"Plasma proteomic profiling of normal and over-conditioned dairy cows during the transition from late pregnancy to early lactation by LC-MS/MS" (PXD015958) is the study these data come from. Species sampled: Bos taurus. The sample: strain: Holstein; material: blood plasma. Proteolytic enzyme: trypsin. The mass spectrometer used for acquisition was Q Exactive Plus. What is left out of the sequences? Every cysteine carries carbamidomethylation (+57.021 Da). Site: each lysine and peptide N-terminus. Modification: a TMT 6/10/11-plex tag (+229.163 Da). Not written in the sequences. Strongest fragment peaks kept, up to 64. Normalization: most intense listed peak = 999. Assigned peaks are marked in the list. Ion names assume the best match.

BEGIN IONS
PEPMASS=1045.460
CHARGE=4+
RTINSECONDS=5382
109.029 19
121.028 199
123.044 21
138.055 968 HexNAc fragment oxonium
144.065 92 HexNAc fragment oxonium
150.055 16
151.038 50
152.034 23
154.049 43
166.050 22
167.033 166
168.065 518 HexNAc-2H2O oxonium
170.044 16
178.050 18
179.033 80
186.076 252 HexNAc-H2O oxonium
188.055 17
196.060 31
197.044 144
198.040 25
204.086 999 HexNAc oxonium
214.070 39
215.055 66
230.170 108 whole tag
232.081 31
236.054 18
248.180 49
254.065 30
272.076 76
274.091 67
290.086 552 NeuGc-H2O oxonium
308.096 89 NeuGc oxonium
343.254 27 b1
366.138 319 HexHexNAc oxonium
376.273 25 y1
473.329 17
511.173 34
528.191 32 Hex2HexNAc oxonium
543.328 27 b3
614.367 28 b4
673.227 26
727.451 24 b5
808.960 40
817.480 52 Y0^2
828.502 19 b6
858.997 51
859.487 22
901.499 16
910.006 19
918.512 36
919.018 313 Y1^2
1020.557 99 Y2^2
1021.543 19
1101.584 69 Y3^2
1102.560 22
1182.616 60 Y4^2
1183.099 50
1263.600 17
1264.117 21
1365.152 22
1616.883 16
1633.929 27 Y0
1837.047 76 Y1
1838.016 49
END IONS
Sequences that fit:
1. LAEALTTSQN(HexNAc4Hex5NeuGc3)K at M+1 | very likely
Share of listed intensity explained: 73%
Bonds covered: 6 of 10
From protein: Inter-alpha-trypsin inhibitor heavy chain H4 (ITIH4, Q3T052)
Protein positions: 199-209
Precursor neutral mass: 4177.811 Da (M+1 peak)
Order taken from the database: A2-E3, T7-N10